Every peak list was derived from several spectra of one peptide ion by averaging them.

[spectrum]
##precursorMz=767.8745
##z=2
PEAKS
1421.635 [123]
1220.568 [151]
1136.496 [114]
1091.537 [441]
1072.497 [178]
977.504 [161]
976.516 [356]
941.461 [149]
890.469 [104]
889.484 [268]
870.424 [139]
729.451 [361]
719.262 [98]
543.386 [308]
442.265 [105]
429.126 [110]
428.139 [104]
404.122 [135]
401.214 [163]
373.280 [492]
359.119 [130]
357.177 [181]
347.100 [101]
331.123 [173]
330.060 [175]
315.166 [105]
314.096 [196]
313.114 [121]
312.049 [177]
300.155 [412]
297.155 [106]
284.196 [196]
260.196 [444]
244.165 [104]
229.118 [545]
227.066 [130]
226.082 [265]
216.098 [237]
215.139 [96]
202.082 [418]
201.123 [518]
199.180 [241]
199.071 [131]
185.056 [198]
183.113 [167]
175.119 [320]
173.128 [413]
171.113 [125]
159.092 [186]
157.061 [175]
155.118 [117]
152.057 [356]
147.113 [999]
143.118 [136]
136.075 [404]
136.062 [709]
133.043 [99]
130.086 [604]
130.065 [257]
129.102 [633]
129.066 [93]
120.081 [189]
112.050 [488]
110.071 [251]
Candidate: ISNEDSC[Carbamidomethyl]GEGILIK [confident, 99%]
PTMs: carbamidomethylation on C7
Chemical formula: C63H107N17O25S
Intensity explained: 49%
Cleavages seen: 10 of 13
Fragment matches:
m/z 147.11: y1
m/z 260.20: y2
m/z 373.28: y3
m/z 543.39: y5
m/z 729.45: y7
m/z 889.48: y8
m/z 976.52: y9
m/z 1091.54: y10
m/z 201.12: b2
m/z 315.17: b3
m/z 129.10: y1-H2O
m/z 130.09: y1-NH3
m/z 183.11: b2-H2O
m/z 297.16: b3-H2O
m/z 173.13: a2
m/z 284.20: GIL internal
m/z 300.16: EGI internal
m/z 313.11: SNE-H2O internal
m/z 331.12: SNE internal
m/z 347.10: C[Carbamidomethyl]GE internal
m/z 357.18: GEGI internal
m/z 359.12: NED internal
m/z 404.12: C[Carbamidomethyl]GEG internal
m/z 133.04: immonium C(cam)
m/z 977.50: y9 M+1

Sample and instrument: Sample organism: Escherichia coli. Method used for fragmentation: HCD.